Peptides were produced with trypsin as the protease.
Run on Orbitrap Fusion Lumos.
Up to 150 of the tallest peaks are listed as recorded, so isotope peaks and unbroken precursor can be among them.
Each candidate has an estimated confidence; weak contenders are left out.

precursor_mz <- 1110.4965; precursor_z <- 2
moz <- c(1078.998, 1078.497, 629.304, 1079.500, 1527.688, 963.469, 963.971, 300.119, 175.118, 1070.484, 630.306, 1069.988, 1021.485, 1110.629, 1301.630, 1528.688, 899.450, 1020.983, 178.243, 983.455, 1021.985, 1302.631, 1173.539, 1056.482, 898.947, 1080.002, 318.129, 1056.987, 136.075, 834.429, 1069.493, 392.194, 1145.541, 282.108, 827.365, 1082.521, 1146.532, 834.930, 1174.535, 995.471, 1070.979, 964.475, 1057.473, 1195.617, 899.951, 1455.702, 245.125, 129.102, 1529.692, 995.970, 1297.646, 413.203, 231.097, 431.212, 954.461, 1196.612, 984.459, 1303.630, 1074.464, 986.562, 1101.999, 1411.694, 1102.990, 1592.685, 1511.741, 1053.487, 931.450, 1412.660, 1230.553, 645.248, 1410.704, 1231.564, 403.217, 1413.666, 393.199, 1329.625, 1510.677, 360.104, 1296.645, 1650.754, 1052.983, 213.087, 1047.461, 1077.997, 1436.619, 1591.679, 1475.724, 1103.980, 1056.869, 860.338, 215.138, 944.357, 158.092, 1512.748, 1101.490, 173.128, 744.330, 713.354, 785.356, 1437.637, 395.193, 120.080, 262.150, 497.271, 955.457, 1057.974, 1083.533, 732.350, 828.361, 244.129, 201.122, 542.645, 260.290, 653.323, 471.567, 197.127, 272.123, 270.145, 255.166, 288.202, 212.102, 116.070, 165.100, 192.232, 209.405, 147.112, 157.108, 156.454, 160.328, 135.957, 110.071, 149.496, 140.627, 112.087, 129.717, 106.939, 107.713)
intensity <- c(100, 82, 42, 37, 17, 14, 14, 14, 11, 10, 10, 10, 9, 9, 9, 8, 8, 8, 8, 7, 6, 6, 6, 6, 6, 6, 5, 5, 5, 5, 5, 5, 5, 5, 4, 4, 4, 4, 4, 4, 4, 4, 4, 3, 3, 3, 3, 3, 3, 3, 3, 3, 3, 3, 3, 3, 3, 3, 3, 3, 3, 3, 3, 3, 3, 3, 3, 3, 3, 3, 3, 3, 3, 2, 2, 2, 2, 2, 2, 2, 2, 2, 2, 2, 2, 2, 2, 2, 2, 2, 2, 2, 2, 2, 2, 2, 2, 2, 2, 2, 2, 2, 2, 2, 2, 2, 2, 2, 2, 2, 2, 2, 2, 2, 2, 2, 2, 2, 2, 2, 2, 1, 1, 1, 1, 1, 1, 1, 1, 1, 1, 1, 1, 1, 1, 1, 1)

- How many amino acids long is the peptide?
  It has 19 residues.

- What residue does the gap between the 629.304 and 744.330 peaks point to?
  Between the peaks lies a gap of 115.026, matching aspartate (D), for which the residue mass is 115.027.

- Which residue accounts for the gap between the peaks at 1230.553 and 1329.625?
  gap=99.072; residue=valine (V); residue mass=99.068

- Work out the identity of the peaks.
  175.12,y1 +R
262.15,y2 +S
629.30,y5 +GYF
744.33,y6 +D
1047.46,y9 +GVM[Oxidation]
995.47,y17++
1052.98,y18++ +D
360.10,b3 +DDE
645.25,b5 +ER
860.34,b7 +TN
1074.46,b9 +TL
1173.54,b10 +V
1230.55,b11 +G
1329.63,b12 +V
1591.68,b14 +M[Oxidation]D
157.11,y1-H2O
158.09,y1-NH3
245.13,y2-NH3
392.19,y3-NH3
827.37,y7-CH4SO
983.46,y9-CH4SO
1082.52,y10-CH4SO
1195.62,y11-CH4SO
1410.70,y13-CH4SO
1511.74,y14-CH4SO
963.47,y17-CH4SO++
1020.98,y18-CH4SO++
944.36,b8-NH3
1412.66,b13-CH4SO
1527.69,b14-CH4SO
1145.54,a10
1301.63,a12
1078.50,precursor-CH4SO++
1101.49,precursor-H2O++
112.09,immonium R-NH3
120.08,immonium F
136.08,immonium Y
393.20,y3-NH3 13C
630.31,y5 13C
828.36,y7-CH4SO 13C
963.97,y17-CH4SO++ 13C
964.48,y17-CH4SO++ 13C2
984.46,y9-CH4SO 13C
995.97,y17++ 13C
1021.49,y18-CH4SO++ 13C
1021.99,y18-CH4SO++ 13C2
1053.49,y18++ 13C
1079.00,precursor-CH4SO++ 13C
1079.50,precursor-CH4SO++ 13C2
1080.00,precursor-CH4SO++ 13C3
1083.53,y10-CH4SO 13C
1102.00,precursor-H2O++ 13C
1174.54,b10 13C
1196.61,y11-CH4SO 13C
1231.56,b11 13C
1302.63,a12 13C
1303.63,a12 13C2
1413.67,b13-CH4SO 13C
1512.75,y14-CH4SO 13C
1528.69,b14-CH4SO 13C
1529.69,b14-CH4SO 13C2
1592.69,b14 13C

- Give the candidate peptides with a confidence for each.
  DDEERTNTLVGVM[Oxidation]DGYFSR
Chance of being right: 99%

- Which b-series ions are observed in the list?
  b3, b5, b7, b9, b10, b11, b12 and b14.

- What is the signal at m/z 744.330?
  m/z 744.330, ion y6, the last 6 residues (DGYFSR), charge 1+.

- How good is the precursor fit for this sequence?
  Theory gives m/z 1110.4973; the error is then -0.7 ppm.